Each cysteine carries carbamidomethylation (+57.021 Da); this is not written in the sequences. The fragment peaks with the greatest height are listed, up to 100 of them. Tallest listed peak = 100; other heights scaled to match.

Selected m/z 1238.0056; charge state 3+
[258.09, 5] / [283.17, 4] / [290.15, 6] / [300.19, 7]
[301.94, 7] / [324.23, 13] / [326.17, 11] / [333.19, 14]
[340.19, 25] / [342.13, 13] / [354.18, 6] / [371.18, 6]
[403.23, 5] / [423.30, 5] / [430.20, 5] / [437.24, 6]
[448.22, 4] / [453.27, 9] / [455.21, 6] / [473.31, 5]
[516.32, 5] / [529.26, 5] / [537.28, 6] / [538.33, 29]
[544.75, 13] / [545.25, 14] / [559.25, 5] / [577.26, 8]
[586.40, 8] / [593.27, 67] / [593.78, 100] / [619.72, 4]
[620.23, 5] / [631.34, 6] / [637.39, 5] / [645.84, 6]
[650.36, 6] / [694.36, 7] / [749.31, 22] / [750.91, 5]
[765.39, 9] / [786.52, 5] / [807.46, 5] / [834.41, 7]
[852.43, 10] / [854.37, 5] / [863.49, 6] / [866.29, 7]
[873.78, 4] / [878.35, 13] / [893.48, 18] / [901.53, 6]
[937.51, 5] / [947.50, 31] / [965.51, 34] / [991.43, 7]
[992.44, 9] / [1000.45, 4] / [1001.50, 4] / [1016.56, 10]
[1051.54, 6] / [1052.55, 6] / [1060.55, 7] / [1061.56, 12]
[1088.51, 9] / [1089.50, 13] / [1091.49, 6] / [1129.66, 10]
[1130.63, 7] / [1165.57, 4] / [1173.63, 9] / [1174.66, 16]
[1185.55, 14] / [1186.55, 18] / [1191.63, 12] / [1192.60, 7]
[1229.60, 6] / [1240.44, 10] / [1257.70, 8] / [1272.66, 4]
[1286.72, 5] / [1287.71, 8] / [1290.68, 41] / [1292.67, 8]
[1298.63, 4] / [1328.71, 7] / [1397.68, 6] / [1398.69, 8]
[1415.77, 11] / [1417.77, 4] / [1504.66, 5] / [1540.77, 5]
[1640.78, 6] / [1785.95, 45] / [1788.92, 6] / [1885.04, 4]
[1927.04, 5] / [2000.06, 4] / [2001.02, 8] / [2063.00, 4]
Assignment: ASHIQLDSLPEVPLLVDVPCLSAQLDDSILNIVK, high
Monoisotopic mass: 3710.9805 Da; Share of listed intensity explained: 38%; Bonds covered: 20 of 33; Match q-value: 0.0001; Protein match: Cytokine receptor-like factor 3 (CRLF3, Q8IUI8); Position in protein: 135-168
Annotation: {"1785.95": "y16", "1290.68": "b12", "965.51": "b9", "947.50": "b9-H2O", "538.33": "internal PLLVD", "340.19": "internal LPE", "893.48": "y16++", "324.23": "internal PLL", "326.17": "internal PEV", "1415.77": "y13", "1016.56": "y9", "1129.66": "y10", "852.43": "b8", "765.39": "b7", "586.40": "y5", "1257.70": "y11", "694.36": "b13++", "834.41": "b8-H2O", "537.28": "b5", "901.53": "y8", "371.18": "internal PCL", "645.84": "b12++", "650.36": "b6", "423.30": "internal VPLL", "1927.04": "b18", "786.52": "y7", "750.91": "b14++", "473.31": "y4", "637.39": "internal PLLVDV", "807.46": "b15++", "1272.66": "b12-H2O", "2000.06": "y18", "1885.04": "y17"}

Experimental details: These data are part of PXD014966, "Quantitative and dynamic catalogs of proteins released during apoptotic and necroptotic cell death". Sample origin: Homo sapiens. Sample conditions: time: 7 h; method: label-free. Cleaved with trypsin. Precursors were fragmented using HCD.